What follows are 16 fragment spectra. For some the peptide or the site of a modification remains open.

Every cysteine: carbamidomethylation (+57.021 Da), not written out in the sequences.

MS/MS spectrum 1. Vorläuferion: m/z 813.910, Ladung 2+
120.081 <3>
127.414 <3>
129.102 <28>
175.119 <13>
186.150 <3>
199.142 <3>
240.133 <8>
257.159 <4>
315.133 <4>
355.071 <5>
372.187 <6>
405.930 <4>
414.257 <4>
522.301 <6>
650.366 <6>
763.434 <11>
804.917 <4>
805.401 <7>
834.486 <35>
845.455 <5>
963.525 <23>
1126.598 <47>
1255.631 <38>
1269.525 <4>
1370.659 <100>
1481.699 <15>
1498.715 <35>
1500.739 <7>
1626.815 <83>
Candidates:
1. KQDEYEALQSFLR | 99%
Theoretical neutral mass: 1625.8049 Da
Explained intensity: 86%
Cleavages seen: 10 of 12
Observed mass: 1625.805 Da
Peak labels:
y11 1370.659
prec 1626.815
y9 1126.598
y10 1255.631
y12 1498.715
y7 834.486
y8 963.525
y12-NH3 1481.699
y1 175.119
y6 763.434
b2-NH3 240.133
prec-NH3²⁺ 805.401
y4 522.301
b3 372.187
y5 650.366
prec-H2O²⁺ 804.917
b2 257.159
immonium F 120.081

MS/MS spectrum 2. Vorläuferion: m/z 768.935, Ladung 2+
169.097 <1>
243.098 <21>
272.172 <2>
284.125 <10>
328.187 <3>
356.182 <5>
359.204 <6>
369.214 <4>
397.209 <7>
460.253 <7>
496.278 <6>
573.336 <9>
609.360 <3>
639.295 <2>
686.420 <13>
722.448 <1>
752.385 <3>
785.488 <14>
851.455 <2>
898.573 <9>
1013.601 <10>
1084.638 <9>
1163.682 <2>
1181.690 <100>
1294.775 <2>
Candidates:
1. [Acetyl]-AELPADIVLITSPR | 99%
Theoretical neutral mass: 1535.8559 Da
Explained intensity: 98%
Cleavages seen: 11 of 13
Observed mass: 1535.855 Da
Peak labels:
y11 1181.690
b2 243.098
y7 785.488
y6 686.420
y9 1013.601
PAD internal 284.125
y10 1084.638
y5 573.336
y8 898.573
y4 460.253
LPAD internal 397.209
y3 359.204
PADIV internal 496.278
b3 356.182
PADIVL internal 609.360
a3 328.187
b7 752.385
y12 1294.775
y2 272.172
y11-H2O 1163.682
b8 851.455
b6 639.295
PA internal 169.097

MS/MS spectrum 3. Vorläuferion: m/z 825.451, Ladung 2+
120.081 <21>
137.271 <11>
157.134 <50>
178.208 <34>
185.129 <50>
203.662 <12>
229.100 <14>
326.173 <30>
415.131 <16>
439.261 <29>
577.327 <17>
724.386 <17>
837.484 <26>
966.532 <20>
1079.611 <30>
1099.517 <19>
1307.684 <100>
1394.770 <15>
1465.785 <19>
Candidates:
1. AIASPMLEFLSTLTR | 90%
Theoretical neutral mass: 1648.8858 Da
Explained intensity: 69%
Cleavages seen: 6 of 14
Observed mass: 1648.887 Da
Peak labels:
y11 1307.684
b2 185.129
a2 157.134
y9 1079.611
y7 837.484
immonium F 120.081
y8 966.532
y13 1465.785
y13-H2O²⁺ 724.386
y5 577.327
PM internal 229.100

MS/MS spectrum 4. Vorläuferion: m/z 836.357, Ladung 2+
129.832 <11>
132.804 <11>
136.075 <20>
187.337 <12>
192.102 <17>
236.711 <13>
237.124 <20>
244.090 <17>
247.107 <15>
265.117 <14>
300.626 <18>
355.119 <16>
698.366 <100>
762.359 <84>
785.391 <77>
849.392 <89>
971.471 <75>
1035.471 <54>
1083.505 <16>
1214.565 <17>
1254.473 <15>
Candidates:
1. YTEDQWSPM[Oxidation]NTAGR | 90%
Theoretical neutral mass: 1670.6995 Da
Explained intensity: 63%
Cleavages seen: 4 of 13
Observed mass: 1670.699 Da
Peak labels:
y8 849.392
y7 762.359
y8-CH4SO 785.391
y9-CH4SO 971.471
y9 1035.471
immonium Y 136.075
a2 237.124
b2-H2O 247.107
b2 265.117

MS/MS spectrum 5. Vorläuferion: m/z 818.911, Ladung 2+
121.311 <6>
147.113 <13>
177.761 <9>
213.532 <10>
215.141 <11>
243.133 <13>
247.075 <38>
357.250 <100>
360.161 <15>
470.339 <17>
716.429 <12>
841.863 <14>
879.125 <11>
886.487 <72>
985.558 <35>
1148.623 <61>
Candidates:
1. MDIEYVATDELPIK | 99%
Theoretical neutral mass: 1635.8066 Da
Explained intensity: 86%
Cleavages seen: 8 of 13
Observed mass: 1635.807 Da
Peak labels:
y3 357.250
y8 886.487
y10 1148.623
b2 247.075
y9 985.558
y4 470.339
b3 360.161
IE internal 243.133
y1 147.113
IE-CO internal 215.141

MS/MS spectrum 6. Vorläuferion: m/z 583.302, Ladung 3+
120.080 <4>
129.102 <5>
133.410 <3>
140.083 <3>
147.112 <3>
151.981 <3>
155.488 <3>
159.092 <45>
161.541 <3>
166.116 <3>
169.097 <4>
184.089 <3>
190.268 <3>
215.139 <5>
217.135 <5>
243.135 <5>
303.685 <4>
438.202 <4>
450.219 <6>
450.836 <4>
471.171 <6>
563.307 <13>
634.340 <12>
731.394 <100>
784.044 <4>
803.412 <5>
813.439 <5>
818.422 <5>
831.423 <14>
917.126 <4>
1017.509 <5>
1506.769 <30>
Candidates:
1. EKTDLPFWPALTSDK | 90%
Theoretical neutral mass: 1746.8829 Da
Explained intensity: 67%
Cleavages seen: 6 of 14
Observed mass: 1746.884 Da
Peak labels:
y7 731.394
immonium W 159.092
b7 831.423
y5 563.307
y6 634.340
y4 450.219
y1-H2O 129.102
LT internal 215.139
b8 1017.509
immonium F 120.080
PA internal 169.097
y1 147.112

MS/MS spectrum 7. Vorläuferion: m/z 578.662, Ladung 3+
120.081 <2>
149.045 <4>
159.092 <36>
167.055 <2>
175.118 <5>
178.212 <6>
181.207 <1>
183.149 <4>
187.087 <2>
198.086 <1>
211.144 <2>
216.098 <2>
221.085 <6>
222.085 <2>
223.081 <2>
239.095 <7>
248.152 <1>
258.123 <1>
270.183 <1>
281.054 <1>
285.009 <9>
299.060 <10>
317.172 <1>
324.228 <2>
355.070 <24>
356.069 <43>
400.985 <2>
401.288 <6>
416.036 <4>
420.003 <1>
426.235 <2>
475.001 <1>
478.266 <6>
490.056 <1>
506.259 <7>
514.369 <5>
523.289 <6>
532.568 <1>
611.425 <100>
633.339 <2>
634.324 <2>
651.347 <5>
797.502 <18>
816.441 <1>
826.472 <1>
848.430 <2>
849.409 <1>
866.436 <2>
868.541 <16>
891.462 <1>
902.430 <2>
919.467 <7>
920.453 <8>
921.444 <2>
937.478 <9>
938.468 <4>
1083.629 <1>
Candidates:
1. QPSPIQSQAWPILLR | 98%
Theoretical neutral mass: 1732.9624 Da
Explained intensity: 63%
Cleavages seen: 8 of 14
Observed mass: 1732.964 Da
Peak labels:
y5 611.425
immonium W 159.092
y6 797.502
y7 868.541
b9 937.478
b9-NH3 920.453
b9-H2O 919.467
b5-NH3 506.259
b5 523.289
y3 401.288
y4 514.369
b6 651.347
y1 175.118
PI-CO internal 183.149
b6-NH3 634.324
PI internal 211.144
QS internal 216.098
SPIQ internal 426.235
b6-H2O 633.339
b8 866.436
PIL internal 324.228
b8-H2O 848.430
AW internal 258.123
y9 1083.629
b8-NH3 849.409
QS-H2O internal 198.086

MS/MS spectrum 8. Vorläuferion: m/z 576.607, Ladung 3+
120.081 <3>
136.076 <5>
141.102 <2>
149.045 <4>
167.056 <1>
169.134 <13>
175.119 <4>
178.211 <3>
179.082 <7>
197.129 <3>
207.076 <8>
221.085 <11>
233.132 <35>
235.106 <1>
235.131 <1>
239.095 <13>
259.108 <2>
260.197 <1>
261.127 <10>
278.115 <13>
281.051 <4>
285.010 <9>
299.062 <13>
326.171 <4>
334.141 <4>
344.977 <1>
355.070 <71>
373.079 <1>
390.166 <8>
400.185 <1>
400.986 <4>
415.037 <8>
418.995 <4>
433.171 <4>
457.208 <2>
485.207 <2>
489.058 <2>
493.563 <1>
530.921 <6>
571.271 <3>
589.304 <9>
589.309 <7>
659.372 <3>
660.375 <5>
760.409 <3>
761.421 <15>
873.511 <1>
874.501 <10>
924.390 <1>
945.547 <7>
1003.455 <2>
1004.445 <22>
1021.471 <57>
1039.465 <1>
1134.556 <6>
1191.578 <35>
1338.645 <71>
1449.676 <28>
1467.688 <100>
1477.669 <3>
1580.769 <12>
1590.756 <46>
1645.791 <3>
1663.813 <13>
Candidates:
1. M[Oxidation]IEFGLPGYDERER | 99%
Theoretical neutral mass: 1726.7985 Da
Explained intensity: 56%
Cleavages seen: 8 of 13
Observed mass: 1726.799 Da
Peak labels:
y12 1467.688
y11 1338.645
y8 1021.471
a2 233.132
y10 1191.578
y12-H2O 1449.676
y8-NH3 1004.445
y13 1580.769
b2 261.127
y4 589.304
b3 390.166
y9 1134.556
immonium Y 136.076
EFG internal 334.141
y1 175.119
PGYD internal 433.171
b3-CH4SO 326.171
b2-CH4SO 197.129
immonium F 120.081
y8-H2O 1003.455

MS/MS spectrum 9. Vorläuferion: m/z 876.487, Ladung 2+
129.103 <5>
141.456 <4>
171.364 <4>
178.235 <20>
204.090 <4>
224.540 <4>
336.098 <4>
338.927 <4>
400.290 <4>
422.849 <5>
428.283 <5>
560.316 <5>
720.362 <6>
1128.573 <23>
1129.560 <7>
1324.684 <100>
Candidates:
1. KVTVPVPAGVEDGQTVR | 60%
Observed mass: 1750.959 Da
Peak labels:
y13 1324.684
y11 1128.573
y5 560.316
b4 428.283
a4 400.290

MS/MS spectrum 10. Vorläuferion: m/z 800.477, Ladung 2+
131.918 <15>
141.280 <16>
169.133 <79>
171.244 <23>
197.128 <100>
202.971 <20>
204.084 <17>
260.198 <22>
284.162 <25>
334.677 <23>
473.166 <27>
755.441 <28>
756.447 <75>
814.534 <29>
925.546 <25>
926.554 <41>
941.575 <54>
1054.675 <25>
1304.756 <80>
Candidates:
1. VPVSYLQIVNNIIK | 90%
Theoretical neutral mass: 1598.9396 Da
Explained intensity: 53%
Cleavages seen: 5 of 13
Observed mass: 1598.939 Da
Peak labels:
b2 197.128
y11 1304.756
a2 169.133
y8 941.575
PVS internal 284.162
y9 1054.675
y2 260.198

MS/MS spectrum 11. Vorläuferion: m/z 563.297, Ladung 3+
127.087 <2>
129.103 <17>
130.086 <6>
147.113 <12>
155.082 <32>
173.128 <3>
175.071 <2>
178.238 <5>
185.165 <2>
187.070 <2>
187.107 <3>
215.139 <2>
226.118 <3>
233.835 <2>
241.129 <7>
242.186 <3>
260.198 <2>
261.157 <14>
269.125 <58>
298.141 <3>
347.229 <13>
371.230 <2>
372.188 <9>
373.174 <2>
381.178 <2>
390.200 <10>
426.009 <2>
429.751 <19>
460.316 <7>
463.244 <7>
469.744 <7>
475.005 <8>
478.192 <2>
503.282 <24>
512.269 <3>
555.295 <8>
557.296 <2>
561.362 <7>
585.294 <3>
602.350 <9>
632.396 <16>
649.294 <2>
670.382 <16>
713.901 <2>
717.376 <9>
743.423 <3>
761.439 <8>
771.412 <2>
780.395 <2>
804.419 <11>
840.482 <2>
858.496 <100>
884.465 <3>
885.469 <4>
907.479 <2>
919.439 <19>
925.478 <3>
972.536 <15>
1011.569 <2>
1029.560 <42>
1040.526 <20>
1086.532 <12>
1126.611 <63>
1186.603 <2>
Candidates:
1. IKLEGEVDSDVLENK | 99%
Theoretical neutral mass: 1686.8676 Da
Explained intensity: 26%
Cleavages seen: 10 of 14
Observed mass: 1686.869 Da
Peak labels:
y4 503.282
y8 919.439
y1-H2O 129.103
b6 670.382
y2 261.157
b10 1086.532
y1 147.113
y7 804.419
y3 390.200
y6 717.376
y5 602.350
y3-H2O 372.188
y1-NH3 130.086
b2 242.186
b8 884.465
KLE internal 371.230
prec-H2O³⁺ 557.296
y3-NH3 373.174

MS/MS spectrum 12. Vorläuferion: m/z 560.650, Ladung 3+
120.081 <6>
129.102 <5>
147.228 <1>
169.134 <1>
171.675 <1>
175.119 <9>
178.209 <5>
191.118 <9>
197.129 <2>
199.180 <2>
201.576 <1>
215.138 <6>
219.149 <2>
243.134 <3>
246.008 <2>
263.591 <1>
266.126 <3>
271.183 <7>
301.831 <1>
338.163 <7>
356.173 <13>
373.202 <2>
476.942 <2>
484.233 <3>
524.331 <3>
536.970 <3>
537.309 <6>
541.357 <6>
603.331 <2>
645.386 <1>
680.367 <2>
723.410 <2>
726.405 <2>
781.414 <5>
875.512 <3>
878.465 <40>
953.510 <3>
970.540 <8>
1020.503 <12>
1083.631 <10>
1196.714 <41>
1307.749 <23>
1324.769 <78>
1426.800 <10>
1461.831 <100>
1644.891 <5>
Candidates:
1. AFHQLISNVEPLRR | 99%
Theoretical neutral mass: 1678.9267 Da
Explained intensity: 73%
Cleavages seen: 8 of 13
Observed mass: 1678.928 Da
Peak labels:
y12 1461.831
y11 1324.769
y10 1196.714
y11-NH3 1307.749
b3 356.173
y9 1083.631
a2 191.118
y1 175.119
y8 970.540
y4²⁺ 271.183
b3-H2O 338.163
y13³⁺ 13C 537.309
immonium F 120.081
y4 541.357
y13³⁺ 536.970
HQ internal 266.126
b4 484.233
y4-NH3 524.331
y8-NH3 953.510

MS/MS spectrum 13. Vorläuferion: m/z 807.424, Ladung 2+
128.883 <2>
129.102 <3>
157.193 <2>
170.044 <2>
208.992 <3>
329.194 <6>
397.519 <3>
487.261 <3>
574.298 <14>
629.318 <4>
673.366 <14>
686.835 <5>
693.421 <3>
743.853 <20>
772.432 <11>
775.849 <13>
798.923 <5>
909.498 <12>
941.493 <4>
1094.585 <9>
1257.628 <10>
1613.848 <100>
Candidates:
1. KLDYGQHVVSGTPGR | 99%
Theoretical neutral mass: 1612.8322 Da
Explained intensity: 79%
Cleavages seen: 9 of 14
Observed mass: 1612.833 Da
Peak labels:
prec 1613.848
y7 673.366
y6 574.298
y9 909.498
y8 772.432
y12 1257.628
y11 1094.585
y3 329.194
prec-NH3²⁺ 798.923
y13²⁺ 686.835
y12²⁺ 629.318
b8 941.493
y5 487.261

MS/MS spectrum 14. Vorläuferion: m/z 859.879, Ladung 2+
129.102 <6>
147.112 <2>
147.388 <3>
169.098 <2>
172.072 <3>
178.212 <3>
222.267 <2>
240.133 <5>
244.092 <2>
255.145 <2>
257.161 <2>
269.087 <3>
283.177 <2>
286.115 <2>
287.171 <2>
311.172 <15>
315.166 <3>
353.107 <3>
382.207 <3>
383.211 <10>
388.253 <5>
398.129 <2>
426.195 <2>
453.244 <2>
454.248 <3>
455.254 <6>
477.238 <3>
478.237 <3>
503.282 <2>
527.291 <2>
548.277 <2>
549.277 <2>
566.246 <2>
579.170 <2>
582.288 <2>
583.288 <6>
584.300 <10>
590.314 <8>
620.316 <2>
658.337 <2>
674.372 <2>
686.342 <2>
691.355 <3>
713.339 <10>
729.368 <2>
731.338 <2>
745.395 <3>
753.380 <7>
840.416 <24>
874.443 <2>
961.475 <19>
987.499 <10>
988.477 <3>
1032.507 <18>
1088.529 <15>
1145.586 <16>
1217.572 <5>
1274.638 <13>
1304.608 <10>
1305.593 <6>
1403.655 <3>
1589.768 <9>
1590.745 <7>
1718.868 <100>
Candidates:
1. GNNESETFSYSDLQK | 99%
Theoretical neutral mass: 1717.7431 Da
Explained intensity: 22%
Cleavages seen: 11 of 14
Observed mass: 1717.743 Da
Peak labels:
y7 840.416
y9 1088.529
y11 1304.608
y5 590.314
y6 753.380
y1-H2O 129.102
y10 1217.572
y3 388.253
b3-NH3 269.087
b2 172.072
y4 503.282
b4-NH3 398.129
y1 147.112
y2-H2O 257.161
b3 286.115

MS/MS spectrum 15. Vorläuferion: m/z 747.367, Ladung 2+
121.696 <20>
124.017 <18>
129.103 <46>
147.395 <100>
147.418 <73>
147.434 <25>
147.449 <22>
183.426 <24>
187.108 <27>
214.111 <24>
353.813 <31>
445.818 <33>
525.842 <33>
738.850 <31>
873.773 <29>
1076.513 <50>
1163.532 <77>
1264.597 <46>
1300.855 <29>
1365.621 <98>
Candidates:
1. KTTSGLEEEAWSR | 90%
Theoretical neutral mass: 1492.7158 Da
Explained intensity: 36%
Cleavages seen: 4 of 12
Observed mass: 1492.719 Da
Peak labels:
y12 1365.621
y10 1163.532
y9 1076.513
y11 1264.597
prec-NH3²⁺ 738.850

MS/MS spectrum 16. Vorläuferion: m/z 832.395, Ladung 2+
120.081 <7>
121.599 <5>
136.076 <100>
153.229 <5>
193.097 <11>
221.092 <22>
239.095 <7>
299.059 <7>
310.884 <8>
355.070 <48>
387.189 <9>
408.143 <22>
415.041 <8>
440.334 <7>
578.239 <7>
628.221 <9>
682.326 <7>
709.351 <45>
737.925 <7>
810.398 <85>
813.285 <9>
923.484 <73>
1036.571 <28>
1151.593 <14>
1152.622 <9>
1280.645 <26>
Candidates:
1. YGYEDIITGTFQEK | 99%
Theoretical neutral mass: 1662.7777 Da
Explained intensity: 77%
Cleavages seen: 7 of 13
Observed mass: 1662.775 Da
Peak labels:
immonium Y 136.076
y7 810.398
y8 923.484
y6 709.351
y9 1036.571
y11 1280.645
YED internal 408.143
b2 221.092
y10 1151.593
a2 193.097
b5 628.221
y3-NH3 387.189
immonium F 120.081

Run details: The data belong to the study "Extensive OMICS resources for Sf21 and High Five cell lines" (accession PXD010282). Organisms in this study: Spodoptera frugiperda and Trichoplusia ni. Digest: trypsin. Processing: isotope clusters collapsed and converted to charge 1; other peaks left as measured.